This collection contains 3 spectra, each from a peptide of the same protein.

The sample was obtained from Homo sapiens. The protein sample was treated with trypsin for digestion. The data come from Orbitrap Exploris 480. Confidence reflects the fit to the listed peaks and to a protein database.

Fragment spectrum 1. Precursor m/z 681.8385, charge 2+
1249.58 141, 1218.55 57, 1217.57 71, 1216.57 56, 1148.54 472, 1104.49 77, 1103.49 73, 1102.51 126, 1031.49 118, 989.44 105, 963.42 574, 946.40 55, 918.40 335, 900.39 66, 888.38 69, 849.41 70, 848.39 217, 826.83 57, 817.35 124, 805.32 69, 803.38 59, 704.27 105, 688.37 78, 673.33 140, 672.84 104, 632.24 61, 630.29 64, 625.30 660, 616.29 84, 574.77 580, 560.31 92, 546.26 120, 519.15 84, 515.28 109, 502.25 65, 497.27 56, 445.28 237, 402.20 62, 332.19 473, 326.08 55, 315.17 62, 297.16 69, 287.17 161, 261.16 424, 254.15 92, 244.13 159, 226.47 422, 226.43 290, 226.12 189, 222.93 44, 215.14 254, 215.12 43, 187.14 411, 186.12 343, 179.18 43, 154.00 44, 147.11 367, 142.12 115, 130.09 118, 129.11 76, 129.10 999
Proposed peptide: ITGKDC(cam)QDIANK, very strong
Interpreted peaks: y1 (147.11), y2 (261.16), y3 (332.19), y4 (445.28), y5 (560.31), y6 (688.37), y7 (848.39), y8 (963.42), y9^2 (546.26), y10 (1148.54), y10^2 (574.77), y11 (1249.58), y11^2 (625.30), b2 (215.14), b5 (515.28), b8 (918.40), b9 (1031.49), b10 (1102.51), b11 (1216.57), y1-H2O (129.10), y1-NH3 (130.09), y2-NH3 (244.13), y3-NH3 (315.17), y8-NH3 (946.40), y11-H2O^2 (616.29), b3-H2O (254.15), b5-H2O (497.27), b8-H2O (900.39), a2 (187.14), precursor-H2O^2 (672.84), precursor-NH3^2 (673.33), internal GK (186.12), internal TGK (287.17), internal TGKD (402.20), internal DC(cam)QD (519.15), b11 M+1 (1217.57)

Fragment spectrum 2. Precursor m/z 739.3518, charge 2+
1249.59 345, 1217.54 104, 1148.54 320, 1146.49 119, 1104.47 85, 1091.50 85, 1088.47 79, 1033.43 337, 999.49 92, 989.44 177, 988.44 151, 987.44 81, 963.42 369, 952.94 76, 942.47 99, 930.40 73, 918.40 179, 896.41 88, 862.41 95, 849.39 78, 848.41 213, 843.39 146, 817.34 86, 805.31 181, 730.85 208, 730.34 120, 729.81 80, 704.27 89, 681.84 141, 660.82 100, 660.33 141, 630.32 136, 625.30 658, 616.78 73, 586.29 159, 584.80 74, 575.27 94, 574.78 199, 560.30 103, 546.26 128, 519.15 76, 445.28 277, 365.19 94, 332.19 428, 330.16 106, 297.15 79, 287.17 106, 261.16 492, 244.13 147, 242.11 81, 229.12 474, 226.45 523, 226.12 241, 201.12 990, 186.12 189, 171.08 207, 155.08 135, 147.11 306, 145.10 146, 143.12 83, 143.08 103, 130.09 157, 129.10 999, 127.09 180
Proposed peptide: DITGKDC(cam)QDIANK, very strong
Interpreted peaks: y1 (147.11), y2 (261.16), y3 (332.19), y4 (445.28), y5 (560.30), y7 (848.41), y8 (963.42), y9 (1091.50), y9^2 (546.26), y10 (1148.54), y10^2 (574.78), y11 (1249.59), y11^2 (625.30), y12^2 (681.84), b2 (229.12), b3 (330.16), b6 (630.32), b8 (918.40), b9 (1033.43), b10 (1146.49), b11 (1217.54), y1-H2O (129.10), y1-NH3 (130.09), y2-NH3 (244.13), y11-NH3^2 (616.78), a2 (201.12), precursor-H2O^2 (730.34), precursor-NH3^2 (730.85), internal GK (186.12), internal DC(cam)QD (519.15)

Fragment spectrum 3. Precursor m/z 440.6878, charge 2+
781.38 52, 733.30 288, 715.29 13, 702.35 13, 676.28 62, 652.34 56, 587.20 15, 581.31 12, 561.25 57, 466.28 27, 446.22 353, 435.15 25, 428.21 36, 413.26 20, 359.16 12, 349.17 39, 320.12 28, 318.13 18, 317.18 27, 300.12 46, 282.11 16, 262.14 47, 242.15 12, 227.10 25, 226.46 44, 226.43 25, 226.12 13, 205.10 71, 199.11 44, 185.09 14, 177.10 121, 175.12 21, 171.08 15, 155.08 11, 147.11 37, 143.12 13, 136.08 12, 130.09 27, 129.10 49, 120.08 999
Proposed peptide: FGDDPSDK, very strong
Interpreted peaks: y1 (147.11), y2 (262.14), y3 (349.17), y4 (446.22), y5 (561.25), y6 (676.28), y7 (733.30), b2 (205.10), b3 (320.12), b4 (435.15), y1-H2O (129.10), y1-NH3 (130.09), y4-H2O (428.21), y7-H2O (715.29), a2 (177.10), internal PS (185.09), internal DPS-H2O (282.11), internal DPS (300.12), imm. F (120.08)

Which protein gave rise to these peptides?
Fibrinogen gamma chain (FGG, P02679).

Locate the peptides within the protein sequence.
DITGKDCQDIANK (173-185), ITGKDCQDIANK (174-185), FGDDPSDK (321-328).

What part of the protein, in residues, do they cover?
The peptides cover 21 of the 453 residues, i.e. 5%.